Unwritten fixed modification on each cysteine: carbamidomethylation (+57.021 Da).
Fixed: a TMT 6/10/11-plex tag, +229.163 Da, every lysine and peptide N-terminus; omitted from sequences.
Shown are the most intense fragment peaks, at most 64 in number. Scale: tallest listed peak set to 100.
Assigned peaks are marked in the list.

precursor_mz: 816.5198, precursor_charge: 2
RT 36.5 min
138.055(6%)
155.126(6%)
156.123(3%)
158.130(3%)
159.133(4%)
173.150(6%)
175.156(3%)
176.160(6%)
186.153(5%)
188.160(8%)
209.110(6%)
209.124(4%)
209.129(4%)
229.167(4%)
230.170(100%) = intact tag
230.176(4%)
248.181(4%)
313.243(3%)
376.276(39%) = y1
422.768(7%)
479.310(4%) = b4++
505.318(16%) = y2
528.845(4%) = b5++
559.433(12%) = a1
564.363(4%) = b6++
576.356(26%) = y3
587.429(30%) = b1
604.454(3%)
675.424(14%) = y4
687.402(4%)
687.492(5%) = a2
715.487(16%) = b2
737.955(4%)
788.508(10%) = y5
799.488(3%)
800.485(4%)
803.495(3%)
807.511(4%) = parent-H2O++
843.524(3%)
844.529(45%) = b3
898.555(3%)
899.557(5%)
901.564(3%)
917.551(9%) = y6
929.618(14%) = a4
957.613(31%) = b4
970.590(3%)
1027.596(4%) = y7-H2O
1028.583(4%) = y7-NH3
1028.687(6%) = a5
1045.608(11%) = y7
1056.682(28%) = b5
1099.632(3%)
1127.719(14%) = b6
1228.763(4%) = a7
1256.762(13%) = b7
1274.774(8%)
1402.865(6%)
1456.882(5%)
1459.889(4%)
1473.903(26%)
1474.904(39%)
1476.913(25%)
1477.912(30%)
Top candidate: KQEIVAEK
P(correct): 99%
Could also be: none in contention
Monoisotopic mass: 1631.0226 Da
Precursor mass error: +1.5 ppm
Share of listed intensity explained: 63%
Bonds covered: 7 of 7
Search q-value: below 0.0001
Precursor neutral mass: 1631.025 Da

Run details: The sample was sourced from Homo sapiens. Protease: trypsin. Recorded with HCD fragmentation (instrument: Q Exactive HF).